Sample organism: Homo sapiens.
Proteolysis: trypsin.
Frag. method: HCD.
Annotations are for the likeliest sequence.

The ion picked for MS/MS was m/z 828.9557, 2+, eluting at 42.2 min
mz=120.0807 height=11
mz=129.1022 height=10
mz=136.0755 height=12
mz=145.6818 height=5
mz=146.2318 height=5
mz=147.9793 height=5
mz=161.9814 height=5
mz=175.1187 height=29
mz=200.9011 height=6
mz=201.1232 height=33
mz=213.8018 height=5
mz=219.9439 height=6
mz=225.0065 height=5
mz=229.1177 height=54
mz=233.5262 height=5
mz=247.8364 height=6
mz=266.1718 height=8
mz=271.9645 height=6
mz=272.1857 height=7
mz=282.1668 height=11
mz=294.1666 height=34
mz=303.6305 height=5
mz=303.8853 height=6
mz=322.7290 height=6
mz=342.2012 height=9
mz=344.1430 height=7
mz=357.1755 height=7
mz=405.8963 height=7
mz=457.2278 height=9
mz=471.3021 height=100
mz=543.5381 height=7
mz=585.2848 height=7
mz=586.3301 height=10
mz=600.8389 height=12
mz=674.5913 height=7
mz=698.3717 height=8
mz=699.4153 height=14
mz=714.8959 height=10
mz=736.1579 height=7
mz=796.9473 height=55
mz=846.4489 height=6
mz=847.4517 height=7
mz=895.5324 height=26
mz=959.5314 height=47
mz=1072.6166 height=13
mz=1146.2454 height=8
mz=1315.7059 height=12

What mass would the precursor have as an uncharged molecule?
Using (m/z − 1.00728) × 2, the mass is 1655.897 Da.

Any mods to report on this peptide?
Yes. Modification list: oxidation on M8.

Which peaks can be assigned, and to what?
175.1187 y1 +R
471.3021 y4 +PAK
586.3301 y5 +D
699.4153 y6 +L
846.4489 y7 +M[+15.9949]
959.5314 y8 +L
1072.6166 y9 +I
600.8389 y10^2+ +Q
1315.7059 y11 +D
714.8959 y12^2+ +L
229.1177 b2 +DL
342.2012 b3 +L
457.2278 b4 +D
585.2848 b5 +Q
698.3717 b6 +I
895.5324 y8-CH4SO
201.1232 a2
796.9473 precursor-CH4SO^2+
357.1755 internal-LDQ

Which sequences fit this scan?
DLLDQILM[+15.9949]LDPAKR
Reliability: 0.99

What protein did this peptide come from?
Serine/threonine-protein kinase PRP4 homolog (PRP4K, Q13523), residues 978 to 991.

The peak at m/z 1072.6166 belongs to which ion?
The signal at m/z 1072.6166 corresponds to y9, namely the last 9 residues (ILMLDPAKR), charge 1+.

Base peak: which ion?
The signal at m/z 471.3021 corresponds to y4, namely the last 4 residues (PAKR), charge 1+.

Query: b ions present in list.
b2, b3, b4, b5 and b6.